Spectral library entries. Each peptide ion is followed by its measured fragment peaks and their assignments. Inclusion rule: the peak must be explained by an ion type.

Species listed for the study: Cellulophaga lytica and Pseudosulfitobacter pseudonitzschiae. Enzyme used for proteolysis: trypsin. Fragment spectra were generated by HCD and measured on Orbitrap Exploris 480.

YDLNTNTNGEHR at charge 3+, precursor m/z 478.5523
110.072 | 10 imm(H)
136.076 | 100 imm(Y)
175.119 | 40 y1
251.102 | 16 a2
279.096 | 13 b2
312.178 | 15 y2
498.244 | 13 y4
513.228 | 9 y9-NH3 2+
612.286 | 16 y5
713.318 | 15 y6
827.386 | 14 y7
928.437 | 11 y8
P(correct): 0.99

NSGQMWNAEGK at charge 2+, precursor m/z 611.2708
101.071 | 12 imm(Q)
129.102 | 36 y1-H2O
130.086 | 9 y1-NH3
145.061 | 6 internal SG
147.113 | 17 y1
159.092 | 8 imm(W)
174.087 | 57 a2
184.072 | 9 b2-H2O
185.055 | 8 b2-NH3
186.088 | 15 internal GQ
186.122 | 6 y2-H2O
202.082 | 65 b2
204.134 | 46 y2
241.093 | 7 b3-H2O
242.077 | 10 b3-NH3
259.104 | 13 b3
273.119 | 13 internal SGQ
315.169 | 12 y3-H2O
318.129 | 5 internal MW
333.178 | 21 y3
369.152 | 7 b4-H2O
370.133 | 13 b4-NH3
387.162 | 19 b4
404.215 | 35 y4
432.169 | 6 internal MWN
473.216 | 10 y8-H2O 2+
501.232 | 10 y5-NH3
503.205 | 7 internal GQMW
518.261 | 59 y5
687.311 | 8 y6-NH3
704.337 | 100 y6
818.345 | 6 y7-NH3
835.378 | 96 y7
946.407 | 16 y8-NH3
963.437 | 19 y8
1020.457 | 74 y9
1107.493 | 12 y10
P(correct): 0.99